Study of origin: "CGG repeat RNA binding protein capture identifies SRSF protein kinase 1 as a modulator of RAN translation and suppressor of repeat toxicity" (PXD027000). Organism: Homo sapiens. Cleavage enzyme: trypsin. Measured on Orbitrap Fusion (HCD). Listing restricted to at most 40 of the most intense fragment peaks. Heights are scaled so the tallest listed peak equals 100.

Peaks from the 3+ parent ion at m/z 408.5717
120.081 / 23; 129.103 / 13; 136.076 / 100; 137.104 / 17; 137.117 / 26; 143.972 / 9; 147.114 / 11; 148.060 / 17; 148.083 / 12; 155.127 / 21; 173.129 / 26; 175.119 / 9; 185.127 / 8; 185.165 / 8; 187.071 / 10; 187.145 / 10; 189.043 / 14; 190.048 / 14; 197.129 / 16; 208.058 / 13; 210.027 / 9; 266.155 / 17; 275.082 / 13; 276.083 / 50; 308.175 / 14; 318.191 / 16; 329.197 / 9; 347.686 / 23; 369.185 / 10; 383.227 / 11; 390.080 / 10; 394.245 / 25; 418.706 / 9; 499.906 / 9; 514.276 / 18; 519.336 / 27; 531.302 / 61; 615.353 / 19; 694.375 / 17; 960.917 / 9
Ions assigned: 136.076 [imm. Y] | 531.302 [b4] | 137.117 [y1-H2O] | 394.245 [b3] | 347.686 [b5++] | 155.127 [y1] | 514.276 [b4-NH3] | 266.155 [b4++] | 694.375 [b5] | 318.191 [y2]
Rank 1: R(+10.01)LNHYVLYK(+8.01) (prob. 0.99)
PTMs: a heavy SILAC label on R1 and a heavy SILAC label on K9 | Molecular formula: C45[13C]12H88N10[15N]6O13 | Calculated monoisotopic mass: 1222.6941 Da | Precursor mass error: -0.7 ppm | Intensity explained: 43% | Backbone bonds with an ion: 5 of 8 | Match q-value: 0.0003 | From protein: 26S proteasome non-ATPase regulatory subunit 3 (PSMD3, O43242) | Protein's organism: Homo sapiens | Precursor neutral mass: 1222.693 Da | Residues the ladder does not order: R1-N3, V6-L7